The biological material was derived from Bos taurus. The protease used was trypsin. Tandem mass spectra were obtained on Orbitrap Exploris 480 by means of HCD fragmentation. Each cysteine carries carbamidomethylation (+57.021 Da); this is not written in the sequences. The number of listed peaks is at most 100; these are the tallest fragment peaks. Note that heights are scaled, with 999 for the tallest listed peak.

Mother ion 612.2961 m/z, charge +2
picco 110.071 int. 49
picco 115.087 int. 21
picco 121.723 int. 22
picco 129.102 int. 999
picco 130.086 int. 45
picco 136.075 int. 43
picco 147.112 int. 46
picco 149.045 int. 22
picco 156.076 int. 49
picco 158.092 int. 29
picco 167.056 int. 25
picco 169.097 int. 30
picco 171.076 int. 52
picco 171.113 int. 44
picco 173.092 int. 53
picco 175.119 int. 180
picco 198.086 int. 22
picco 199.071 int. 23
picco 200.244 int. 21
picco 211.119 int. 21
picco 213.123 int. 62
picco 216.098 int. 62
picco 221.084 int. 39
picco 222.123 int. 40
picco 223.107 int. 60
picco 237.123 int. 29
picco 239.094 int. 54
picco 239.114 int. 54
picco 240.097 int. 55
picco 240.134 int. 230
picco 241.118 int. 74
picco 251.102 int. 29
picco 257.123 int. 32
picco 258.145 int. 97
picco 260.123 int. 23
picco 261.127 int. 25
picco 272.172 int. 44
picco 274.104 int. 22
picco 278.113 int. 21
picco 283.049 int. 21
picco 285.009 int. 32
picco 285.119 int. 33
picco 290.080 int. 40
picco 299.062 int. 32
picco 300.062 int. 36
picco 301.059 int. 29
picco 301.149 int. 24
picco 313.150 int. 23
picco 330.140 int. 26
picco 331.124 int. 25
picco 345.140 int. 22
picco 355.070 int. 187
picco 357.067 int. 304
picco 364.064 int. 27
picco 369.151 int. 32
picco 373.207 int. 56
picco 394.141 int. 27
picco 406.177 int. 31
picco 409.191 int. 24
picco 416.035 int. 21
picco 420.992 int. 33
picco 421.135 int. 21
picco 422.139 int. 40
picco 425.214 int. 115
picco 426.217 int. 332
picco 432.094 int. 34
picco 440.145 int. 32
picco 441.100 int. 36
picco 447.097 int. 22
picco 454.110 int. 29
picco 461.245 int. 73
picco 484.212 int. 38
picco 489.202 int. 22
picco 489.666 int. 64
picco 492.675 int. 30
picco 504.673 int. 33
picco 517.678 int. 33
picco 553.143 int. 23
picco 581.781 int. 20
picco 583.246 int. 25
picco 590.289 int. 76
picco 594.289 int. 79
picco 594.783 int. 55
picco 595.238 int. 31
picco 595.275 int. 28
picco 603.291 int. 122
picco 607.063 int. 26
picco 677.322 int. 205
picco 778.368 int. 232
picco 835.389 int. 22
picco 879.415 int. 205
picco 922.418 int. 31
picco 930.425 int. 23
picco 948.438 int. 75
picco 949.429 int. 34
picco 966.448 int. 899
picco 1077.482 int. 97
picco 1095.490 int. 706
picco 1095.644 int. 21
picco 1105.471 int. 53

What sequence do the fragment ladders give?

The neutral mass is 1222.578 Da for the 2+ precursor at m/z 612.2961.

Start at 19.018 (water plus a proton) and follow the y series from the C-terminus:
y1 175.119: +156.101 = R
y? 461.245: +286.126 = a gap, left open
y? 590.289: +129.044 = E
y? 677.322: +87.033 = S
y? 778.368: +101.046 = T
y? 879.415: +101.047 = T
y? 966.448: +87.033 = S
y? 1095.490: +129.042 = E
Whole peptide (MH+) minus the last y ion: 128.09 = K

These steps get as far as KESTTSE[gap 286.126]R, leaving the gaps open.

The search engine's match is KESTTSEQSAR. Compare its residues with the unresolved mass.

QSA accounts for the 286.126 gap (calc. 286.128).
The whole peptide comes to 1222.579 Da, against 1222.578 measured.

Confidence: 0.99
Explained peaks:
158.09 y(1)-17
175.12 y(1)
198.09 int(QS-18)
216.10 int(QS)
240.13 b(2)-18
241.12 b(2)-17
258.15 b(2)
345.14 int(SEQ)
461.25 y(4)
590.29 y(5)
603.29 prec-18^2
677.32 y(6)
778.37 y(7)
879.42 y(8)
948.44 y(9)-18
949.43 y(9)-17
966.45 y(9)
1077.48 y(10)-18
1095.49 y(10)